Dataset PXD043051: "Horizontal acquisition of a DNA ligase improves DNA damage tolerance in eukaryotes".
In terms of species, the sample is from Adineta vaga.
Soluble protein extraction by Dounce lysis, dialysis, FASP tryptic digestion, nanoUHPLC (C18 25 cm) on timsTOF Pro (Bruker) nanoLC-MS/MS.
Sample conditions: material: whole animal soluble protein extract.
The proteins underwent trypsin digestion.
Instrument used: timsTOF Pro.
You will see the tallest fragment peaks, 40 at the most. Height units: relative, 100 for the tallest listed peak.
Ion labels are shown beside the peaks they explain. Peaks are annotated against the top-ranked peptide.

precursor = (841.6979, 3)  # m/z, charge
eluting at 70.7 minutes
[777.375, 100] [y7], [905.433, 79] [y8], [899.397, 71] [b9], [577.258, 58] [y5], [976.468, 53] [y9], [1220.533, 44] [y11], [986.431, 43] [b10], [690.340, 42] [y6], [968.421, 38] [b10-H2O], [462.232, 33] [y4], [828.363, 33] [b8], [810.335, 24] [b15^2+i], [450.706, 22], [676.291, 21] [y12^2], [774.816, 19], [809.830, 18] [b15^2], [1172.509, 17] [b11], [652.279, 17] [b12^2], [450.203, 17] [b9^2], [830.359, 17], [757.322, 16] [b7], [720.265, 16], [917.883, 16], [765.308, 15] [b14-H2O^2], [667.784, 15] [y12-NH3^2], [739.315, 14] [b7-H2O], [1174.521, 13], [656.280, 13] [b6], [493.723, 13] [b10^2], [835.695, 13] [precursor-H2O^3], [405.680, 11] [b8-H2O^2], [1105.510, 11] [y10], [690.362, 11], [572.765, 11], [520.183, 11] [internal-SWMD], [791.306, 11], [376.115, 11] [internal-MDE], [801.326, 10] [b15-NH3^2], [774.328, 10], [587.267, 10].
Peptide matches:
1) HAGDFQTAASWMDEAQSLDTADR - 0.99
Modified residues: none
Precursor mass error: -2.0 ppm
Cleavages seen: 14 of 22
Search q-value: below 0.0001